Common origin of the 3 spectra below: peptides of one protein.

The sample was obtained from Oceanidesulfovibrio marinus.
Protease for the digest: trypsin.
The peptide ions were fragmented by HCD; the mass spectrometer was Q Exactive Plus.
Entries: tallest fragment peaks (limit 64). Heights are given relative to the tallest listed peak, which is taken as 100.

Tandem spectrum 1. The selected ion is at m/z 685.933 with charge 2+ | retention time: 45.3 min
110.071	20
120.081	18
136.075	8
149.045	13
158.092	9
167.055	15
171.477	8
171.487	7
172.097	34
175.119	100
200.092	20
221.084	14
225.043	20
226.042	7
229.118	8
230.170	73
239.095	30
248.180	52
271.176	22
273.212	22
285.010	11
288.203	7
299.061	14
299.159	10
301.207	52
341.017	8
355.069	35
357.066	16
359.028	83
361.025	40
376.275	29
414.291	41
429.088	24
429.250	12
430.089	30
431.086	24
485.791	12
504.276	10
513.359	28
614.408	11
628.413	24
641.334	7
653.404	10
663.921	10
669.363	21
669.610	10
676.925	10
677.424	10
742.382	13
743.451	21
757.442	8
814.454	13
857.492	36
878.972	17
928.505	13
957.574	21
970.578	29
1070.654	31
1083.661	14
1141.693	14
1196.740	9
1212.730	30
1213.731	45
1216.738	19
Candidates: {"[+229.1629]-ALVTENLILR": "confident"}
Fragment matches:
175.119	y1
288.203	y2
628.413	y5
957.574	y8
1070.654	y9
301.207	b1
414.291	b2
513.359	b3
614.408	b4
743.451	b5
857.492	b6
970.578	b7
1083.661	b8
1196.740	b9
158.092	y1-NH3
271.176	y2-NH3
273.212	a1
676.925	prec-H2O++
677.424	prec-NH3++
230.170	cleaved tag

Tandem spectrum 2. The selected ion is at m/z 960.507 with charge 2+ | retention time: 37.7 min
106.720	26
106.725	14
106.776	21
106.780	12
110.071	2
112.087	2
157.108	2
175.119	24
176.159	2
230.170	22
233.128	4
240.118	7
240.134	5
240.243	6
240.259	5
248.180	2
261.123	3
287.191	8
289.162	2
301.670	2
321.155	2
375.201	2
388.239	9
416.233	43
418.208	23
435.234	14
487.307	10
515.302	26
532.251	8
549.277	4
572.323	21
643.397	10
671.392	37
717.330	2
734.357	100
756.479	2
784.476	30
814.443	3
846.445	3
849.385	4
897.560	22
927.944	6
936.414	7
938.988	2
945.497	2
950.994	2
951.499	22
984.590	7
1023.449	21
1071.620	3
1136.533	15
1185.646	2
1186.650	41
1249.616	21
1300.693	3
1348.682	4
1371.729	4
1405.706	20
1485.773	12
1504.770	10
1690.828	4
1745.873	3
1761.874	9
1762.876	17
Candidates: {"[+229.1629]-GEVGVLLSSDGGANPYR": "confident"}
Fragment matches:
175.119	y1
435.234	y3
549.277	y4
734.357	y7
849.385	y8
936.414	y9
1023.449	y10
1136.533	y11
1249.616	y12
1348.682	y13
1405.706	y14
1504.770	y15
287.191	b1
416.233	b2
515.302	b3
572.323	b4
671.392	b5
784.476	b6
897.560	b7
984.590	b8
1071.620	b9
1186.650	b10
1300.693	b12
1371.729	b13
1485.773	b14
1745.873	b16
157.108	y1-H2O
321.155	y2-NH3
418.208	y3-NH3
532.251	y4-NH3
717.330	y7-NH3
388.239	a2
487.307	a3
643.397	a5
756.479	a6
951.499	prec-H2O++
233.128	internal PY-CO
261.123	internal PY
112.087	imm. R-NH3
230.170	cleaved tag

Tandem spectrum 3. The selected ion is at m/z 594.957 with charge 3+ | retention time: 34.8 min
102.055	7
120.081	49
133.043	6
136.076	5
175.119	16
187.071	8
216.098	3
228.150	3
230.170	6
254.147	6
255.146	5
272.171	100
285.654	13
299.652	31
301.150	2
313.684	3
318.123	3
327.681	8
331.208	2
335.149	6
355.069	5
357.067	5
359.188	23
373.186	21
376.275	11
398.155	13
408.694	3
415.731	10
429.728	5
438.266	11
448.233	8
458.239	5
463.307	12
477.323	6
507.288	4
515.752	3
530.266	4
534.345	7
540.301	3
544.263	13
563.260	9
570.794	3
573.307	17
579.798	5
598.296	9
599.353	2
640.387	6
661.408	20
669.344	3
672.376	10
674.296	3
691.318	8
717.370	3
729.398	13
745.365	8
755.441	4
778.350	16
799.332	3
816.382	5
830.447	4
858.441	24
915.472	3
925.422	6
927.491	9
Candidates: {"[+229.1629]-VEDVGEFSQDIC[+57.0215]R": "confident"}
Fragment matches:
175.119	y1
335.149	y2
448.233	y3
563.260	y4
691.318	y5
778.350	y6
925.422	y7
573.307	b3
672.376	b4
729.398	b5
858.441	b6
318.123	y2-NH3
674.296	y5-NH3
830.447	a6
102.055	imm. E
120.081	imm. F
133.043	imm. C(cam)
230.170	cleaved tag

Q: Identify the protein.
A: NADH-quinone oxidoreductase subunit D (nuoD, A0ABX6NP24).

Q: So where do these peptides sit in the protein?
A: ALVTENLILR (224-233), VEDVGEFSQDICR (236-248), GEVGVLLSSDGGANPYR (348-364).

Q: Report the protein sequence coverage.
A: They account for 40 of the protein's 406 residues (10%).